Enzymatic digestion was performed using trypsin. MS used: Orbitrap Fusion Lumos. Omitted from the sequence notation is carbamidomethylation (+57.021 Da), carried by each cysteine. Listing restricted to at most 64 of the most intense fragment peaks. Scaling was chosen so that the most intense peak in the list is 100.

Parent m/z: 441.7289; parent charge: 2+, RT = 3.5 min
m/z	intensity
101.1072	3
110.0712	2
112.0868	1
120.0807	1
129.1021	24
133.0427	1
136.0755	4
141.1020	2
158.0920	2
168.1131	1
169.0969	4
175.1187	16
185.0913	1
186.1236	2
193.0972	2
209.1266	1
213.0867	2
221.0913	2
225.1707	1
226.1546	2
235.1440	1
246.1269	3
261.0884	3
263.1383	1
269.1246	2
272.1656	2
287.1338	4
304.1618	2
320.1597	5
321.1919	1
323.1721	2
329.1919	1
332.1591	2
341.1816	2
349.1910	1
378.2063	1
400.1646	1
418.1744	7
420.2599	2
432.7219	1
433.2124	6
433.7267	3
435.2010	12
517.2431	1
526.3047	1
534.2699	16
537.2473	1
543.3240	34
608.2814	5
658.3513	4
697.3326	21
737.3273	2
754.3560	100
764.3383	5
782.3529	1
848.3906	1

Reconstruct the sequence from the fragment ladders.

Precursor m/z 441.7289, charge 2+, neutral mass 881.443 Da.

Reading the y ions from the C-terminus, with water plus a proton (19.018) as the start:
y1 175.1187: +156.1009 = R
y2 304.1618: +129.0431 = E
y3 435.2010: +131.0392 = M
y4 534.2699: +99.0689 = V
y5 697.3326: +163.0627 = Y
y6 754.3560: +57.0234 = G
Taking the last y ion from MH+ leaves 128.09 = K

The b series goes from the N-terminus, and its starting value is a proton (1.007):
b2 186.1236: +185.1163 = a gap (could be G + K, in either order)
b3 349.1910: +163.0674 = Y

KGYVMER is the matched peptide, and its calculated mass is 881.443 Da.

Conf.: near certain, 99%
Matched peaks: 101.1072 -> a1; 112.0868 -> imm. R-17; 136.0755 -> imm. Y; 158.0920 -> y1-17; 168.1131 -> b2-18; 169.0969 -> b2-17; 175.1187 -> y1; 186.1236 -> b2; 193.0972 -> internal GY-28; 221.0913 -> internal GY; 235.1440 -> internal YV-28; 261.0884 -> internal ME; 263.1383 -> internal YV; 287.1338 -> y2-17; 304.1618 -> y2; 320.1597 -> internal GYV; 321.1919 -> a3; 332.1591 -> b3-17; 349.1910 -> b3; 418.1744 -> y3-17; 432.7219 -> p-18(2+); 433.2124 -> p-17(2+); 435.2010 -> y3; 517.2431 -> y4-17; 534.2699 -> y4; 697.3326 -> y5; 737.3273 -> y6-17; 754.3560 -> y6